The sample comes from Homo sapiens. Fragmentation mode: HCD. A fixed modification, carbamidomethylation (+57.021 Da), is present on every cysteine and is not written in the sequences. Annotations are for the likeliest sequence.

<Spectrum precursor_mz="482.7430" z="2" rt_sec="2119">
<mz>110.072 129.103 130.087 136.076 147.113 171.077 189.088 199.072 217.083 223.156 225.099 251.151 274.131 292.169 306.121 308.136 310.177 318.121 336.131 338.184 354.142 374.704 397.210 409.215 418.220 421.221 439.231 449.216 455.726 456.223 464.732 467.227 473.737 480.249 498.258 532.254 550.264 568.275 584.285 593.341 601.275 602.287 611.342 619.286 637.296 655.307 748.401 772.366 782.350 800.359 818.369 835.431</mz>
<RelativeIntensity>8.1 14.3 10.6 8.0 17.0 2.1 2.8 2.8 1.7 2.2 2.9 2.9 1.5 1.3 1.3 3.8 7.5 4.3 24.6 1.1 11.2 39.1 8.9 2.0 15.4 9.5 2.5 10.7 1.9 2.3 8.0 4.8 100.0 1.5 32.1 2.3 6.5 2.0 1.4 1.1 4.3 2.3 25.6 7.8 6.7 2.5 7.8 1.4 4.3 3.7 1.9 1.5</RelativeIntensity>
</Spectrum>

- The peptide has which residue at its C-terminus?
  Lysine, K.

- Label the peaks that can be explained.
  y_1 = 147.113 | y_2 = 310.177 | y_3 = 397.210 | y_4 = 498.258 | y_5 = 611.342 | y_6 = 748.401 | y_6++ = 374.704 | y_7 = 835.431 | y_7++ = 418.220 | b_2 = 217.083 | b_3 = 354.142 | b_4 = 467.227 | b_5 = 568.275 | b_6 = 655.307 | b_7 = 818.369 | y_1-H2O = 129.103 | y_1-NH3 = 130.087 | y_2-H2O = 292.169 | y_4-H2O = 480.249 | y_7-H2O++ = 409.215 | b_2-H2O = 199.072 | b_3-H2O = 336.131 | b_4-H2O = 449.216 | b_5-H2O = 550.264 | b_6-H2O = 637.296 | b_7-H2O = 800.359 | a_2 = 189.088 | a_4 = 439.231 | prec-H2O++ = 473.737 | int. HI-CO = 223.156 | int. SH = 225.099 | int. HI = 251.151 | int. SHI = 338.184 | imm H = 110.072 | imm Y = 136.076

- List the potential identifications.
  1. ESHITSYK | 0.99